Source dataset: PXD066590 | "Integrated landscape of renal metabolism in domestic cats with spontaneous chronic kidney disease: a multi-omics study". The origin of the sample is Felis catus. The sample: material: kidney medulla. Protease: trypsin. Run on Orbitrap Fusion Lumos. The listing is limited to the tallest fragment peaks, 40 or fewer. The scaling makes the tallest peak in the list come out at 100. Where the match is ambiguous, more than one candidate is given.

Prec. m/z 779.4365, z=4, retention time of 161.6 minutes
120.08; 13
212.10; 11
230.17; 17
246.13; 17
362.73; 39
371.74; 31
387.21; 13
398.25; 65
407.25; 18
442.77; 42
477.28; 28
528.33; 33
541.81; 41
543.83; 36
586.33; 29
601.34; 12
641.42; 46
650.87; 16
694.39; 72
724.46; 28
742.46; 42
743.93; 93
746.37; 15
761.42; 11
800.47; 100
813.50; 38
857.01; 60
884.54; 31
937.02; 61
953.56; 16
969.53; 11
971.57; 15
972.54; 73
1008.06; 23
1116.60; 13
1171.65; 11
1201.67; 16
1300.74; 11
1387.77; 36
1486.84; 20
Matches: {"(+229.16)-INALTAASEAAC(+57.02)LIVSVDETIK(+229.16)NPR": "99%"}
Modified residues: a TMT 6/10/11-plex tag on the N-terminus, carbamidomethylation on C12 and a TMT 6/10/11-plex tag on K22
Elemental formula: C129[13C]8H234N34[15N]2O43S
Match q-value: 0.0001
Source protein: T-complex protein 1 subunit eta (CCT7, A0ABI7X8I1)
Protein positions: 500-524
Neutral mass: 3113.717 Da
Residues the ladder does not order: I1-A3, E19-R25
Peak assignments:
y7^2+	543.83
y8 +D	1201.67
y8^2+	601.34
y9 +V	1300.74
y9^2+	650.87
y10 +S	1387.77
y10^2+	694.39
y11 +V	1486.84
y11^2+	743.93
y12^2+ +I	800.47
y13^2+ +L	857.01
y14^2+ +C(+57.02)	937.02
y15^2+ +A	972.54
y16^2+ +A	1008.06
b3 +(+229.16)-INA	528.33
b4 +L	641.42
b5 +T	742.46
b6 +A	813.50
b7 +A	884.54
b8 +S	971.57
b10 +EA	1171.65
b5-H2O	724.46
b8-H2O	953.56
internal-NP	212.10
internal-C(+57.02)LI	387.21
tag ion	230.17